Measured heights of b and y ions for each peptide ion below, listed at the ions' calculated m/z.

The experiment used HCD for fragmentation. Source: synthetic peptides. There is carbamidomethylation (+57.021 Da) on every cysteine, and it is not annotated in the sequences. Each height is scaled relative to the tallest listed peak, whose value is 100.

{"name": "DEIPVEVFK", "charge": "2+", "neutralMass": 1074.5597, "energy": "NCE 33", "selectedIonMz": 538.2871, "data": [[147.113, 30, "y1"], [245.077, 99, "b2"], [294.181, 11, "y2"], [358.161, 3, "b3"], [359.710, 22, "y6 2+"], [393.250, 7, "y3"], [416.252, 5, "y7 2+"], [455.214, 1, "b4"], [522.292, 9, "y4"], [621.361, 7, "y5"], [718.413, 100, "y6"], [831.497, 13, "y7"]]}

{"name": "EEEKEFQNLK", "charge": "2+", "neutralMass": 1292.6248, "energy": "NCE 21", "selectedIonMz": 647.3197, "data": [[147.113, 23, "y1"], [259.092, 13, "b2"], [260.197, 10, "y2"], [374.240, 11, "y3"], [388.135, 12, "b3"], [453.756, 13, "y7 2+"], [502.298, 8, "y4"], [516.230, 7, "b4"], [517.725, 7, "b8 2+"], [518.277, 100, "y8 2+"], [574.267, 8, "b9 2+"], [582.798, 26, "y9 2+"], [645.273, 15, "b5"], [649.367, 29, "y5"], [778.409, 39, "y6"], [792.341, 6, "b6"], [906.504, 19, "y7"], [920.400, 5, "b7"], [1034.443, 6, "b8"], [1035.547, 13, "y8"], [1147.527, 13, "b9"]]}

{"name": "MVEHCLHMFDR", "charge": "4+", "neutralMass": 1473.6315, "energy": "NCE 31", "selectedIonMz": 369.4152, "data": [[175.119, 72, "y1"], [219.111, 1, "y3 2+"], [231.116, 2, "b2"], [284.631, 3, "y4 2+"], [290.146, 25, "y2"], [353.160, 33, "y5 2+"], [360.159, 1, "b3"], [372.501, 27, "y8 3+"], [409.703, 5, "y6 2+"], [415.515, 2, "y9 3+"], [437.214, 100, "y3"], [448.538, 4, "y10 3+"], [454.199, 1, "b7 2+"], [489.718, 26, "y7 2+"], [497.218, 1, "b4"], [519.720, 1, "b8 2+"], [558.247, 33, "y8 2+"], [568.255, 90, "y4"], [622.769, 6, "y9 2+"], [657.248, 1, "b5"], [705.314, 46, "y5"], [770.332, 1, "b6"], [818.398, 22, "y6"], [978.428, 24, "y7"]]}

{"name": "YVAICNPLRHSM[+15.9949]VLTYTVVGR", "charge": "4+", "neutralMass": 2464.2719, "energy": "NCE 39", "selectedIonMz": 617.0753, "data": [[175.119, 67, "y1"], [232.140, 30, "y2"], [263.139, 72, "b2"], [331.209, 66, "y3"], [334.176, 28, "b3"], [430.277, 54, "y4"], [531.325, 87, "y5"], [544.289, 4, "b9 2+"], [591.304, 5, "b15 3+"], [612.819, 11, "b10 2+"], [656.335, 12, "b11 2+"], [694.388, 68, "y6"], [721.334, 11, "b6"], [729.853, 12, "b12 2+"], [779.387, 13, "b13 2+"], [795.436, 100, "y7"], [872.980, 18, "y15 2+"], [886.453, 20, "b15 2+"], [908.520, 38, "y8"], [930.001, 6, "y16 2+"], [1007.588, 15, "y9"], [1010.017, 10, "y17 2+"], [1087.572, 8, "b9"]]}

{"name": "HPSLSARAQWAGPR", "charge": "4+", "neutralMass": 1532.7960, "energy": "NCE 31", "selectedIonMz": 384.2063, "data": [[136.589, 2, "y2 2+"], [175.119, 34, "y1"], [235.119, 52, "b2"], [272.172, 18, "y2"], [322.151, 7, "b3"], [329.193, 100, "y3"], [375.206, 3, "b7 2+"], [400.230, 37, "y4"], [435.235, 6, "b4"], [466.253, 9, "y13 3+"], [471.257, 2, "y8 2+"], [474.754, 29, "b9 2+"], [506.775, 7, "y9 2+"], [522.267, 2, "b5"], [550.291, 16, "y10 2+"], [567.794, 6, "b10 2+"], [586.310, 3, "y5"]]}